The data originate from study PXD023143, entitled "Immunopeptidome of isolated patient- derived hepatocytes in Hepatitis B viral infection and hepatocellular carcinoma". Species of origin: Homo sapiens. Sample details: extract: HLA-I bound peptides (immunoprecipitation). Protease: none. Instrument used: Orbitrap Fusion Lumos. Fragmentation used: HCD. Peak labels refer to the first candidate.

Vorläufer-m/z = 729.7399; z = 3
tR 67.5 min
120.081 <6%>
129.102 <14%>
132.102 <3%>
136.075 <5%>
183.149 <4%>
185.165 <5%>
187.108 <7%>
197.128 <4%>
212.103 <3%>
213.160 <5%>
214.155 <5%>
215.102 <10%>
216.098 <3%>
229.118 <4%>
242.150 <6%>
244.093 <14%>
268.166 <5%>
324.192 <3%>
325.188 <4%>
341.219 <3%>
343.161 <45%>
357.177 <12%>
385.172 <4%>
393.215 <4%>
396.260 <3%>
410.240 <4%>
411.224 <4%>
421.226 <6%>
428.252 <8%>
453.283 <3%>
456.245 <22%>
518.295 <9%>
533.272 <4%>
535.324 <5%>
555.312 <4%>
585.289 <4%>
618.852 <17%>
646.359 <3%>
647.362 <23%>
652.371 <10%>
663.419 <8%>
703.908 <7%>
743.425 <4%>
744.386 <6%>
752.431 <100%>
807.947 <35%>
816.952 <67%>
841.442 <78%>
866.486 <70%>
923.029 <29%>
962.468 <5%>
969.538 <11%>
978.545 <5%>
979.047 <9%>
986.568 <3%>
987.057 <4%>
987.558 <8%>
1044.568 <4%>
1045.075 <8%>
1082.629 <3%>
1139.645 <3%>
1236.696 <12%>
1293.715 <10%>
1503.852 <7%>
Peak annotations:
- 132.102: y(1)
- 185.165: internal-LV-28
- 187.108: a(2)
- 212.103: internal-GPG
- 213.160: internal-LV
- 214.155: internal-QL-28
- 215.102: b(2)
- 216.098: internal-DQ-28
- 229.118: internal-VE
- 242.150: internal-QL
- 244.093: internal-DQ
- 268.166: internal-PLG
- 325.188: internal-LGPG
- 341.219: internal-QLV
- 343.161: b(3)
- 357.177: internal-DQL
- 396.260: internal-PGLK
- 421.226: y(7)^2
- 428.252: a(4)
- 456.245: b(4)
- 518.295: y(4)
- 535.324: internal-PLGPGL
- 555.312: b(5)
- 618.852: y(11)^2
- 647.362: y(12)^2
- 703.908: y(13)^2
- 743.425: y(14)-18^2
- 744.386: y(6)
- 752.431: y(14)^2
- 807.947: y(15)-18^2
- 816.952: y(15)^2
- 841.442: y(7)
- 866.486: y(16)^2
- 923.029: y(17)^2
- 969.538: y(8)
- 978.545: y(18)-17^2
- 979.047: y(18)-17^2+i
- 987.057: y(18)^2
- 987.558: y(18)^2+i
- 1044.568: y(19)^2
- 1045.075: y(19)^2+i
- 1082.629: y(9)
- 1139.645: y(10)
- 1236.696: y(11)
- 1293.715: y(12)
- 1503.852: y(14)
Proposed peptide: VDQLVEPLGPGLKPPEERTI
Reliability: 99%
Next best: none found
Share of listed intensity explained: 89%
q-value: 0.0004
Taxon: Homo sapiens
Order not shown by the fragments: P15-E16, E17-T19